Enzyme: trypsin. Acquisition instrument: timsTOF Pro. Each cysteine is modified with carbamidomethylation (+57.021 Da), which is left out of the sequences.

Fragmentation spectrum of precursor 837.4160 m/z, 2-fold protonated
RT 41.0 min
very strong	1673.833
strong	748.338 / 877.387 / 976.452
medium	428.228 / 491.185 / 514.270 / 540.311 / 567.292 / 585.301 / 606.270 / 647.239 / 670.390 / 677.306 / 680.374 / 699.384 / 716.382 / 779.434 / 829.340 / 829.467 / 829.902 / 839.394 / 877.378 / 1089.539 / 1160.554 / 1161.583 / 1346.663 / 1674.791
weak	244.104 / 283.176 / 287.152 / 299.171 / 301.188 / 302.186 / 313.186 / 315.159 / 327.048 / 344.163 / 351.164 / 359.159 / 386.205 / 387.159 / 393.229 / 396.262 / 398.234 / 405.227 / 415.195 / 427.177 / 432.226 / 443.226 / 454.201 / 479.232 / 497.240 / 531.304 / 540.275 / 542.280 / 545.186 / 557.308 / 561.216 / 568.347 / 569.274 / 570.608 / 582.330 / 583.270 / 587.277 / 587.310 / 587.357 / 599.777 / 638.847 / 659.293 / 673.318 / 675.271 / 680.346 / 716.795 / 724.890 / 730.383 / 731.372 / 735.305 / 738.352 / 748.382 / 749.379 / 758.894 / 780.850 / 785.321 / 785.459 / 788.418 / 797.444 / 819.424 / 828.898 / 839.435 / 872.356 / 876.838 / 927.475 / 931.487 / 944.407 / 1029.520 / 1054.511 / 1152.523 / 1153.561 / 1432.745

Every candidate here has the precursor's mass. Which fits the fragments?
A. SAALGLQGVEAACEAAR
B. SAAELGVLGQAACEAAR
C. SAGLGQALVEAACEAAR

SAGLGQALVEAACEAAR (C). For the b and y ions, the match counts are 6 for A, 4 for B and 10 for C.

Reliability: secure, 99%
Fragment ions:
y5 606.270
y6 677.306
y7 748.338
y8 877.387
y9 976.452
y10 1089.539
b5 386.205
b6 514.270
b7 585.301
b9 797.444
y4-18 428.228
y6-18 659.293
y15-18^2 749.379
b6-17 497.240
b7-18 567.292
b8-18 680.374
b9-18 779.434
a7 557.308
p-17^2 828.898
p 1673.833
internal LGQ 299.171
internal QAL 313.186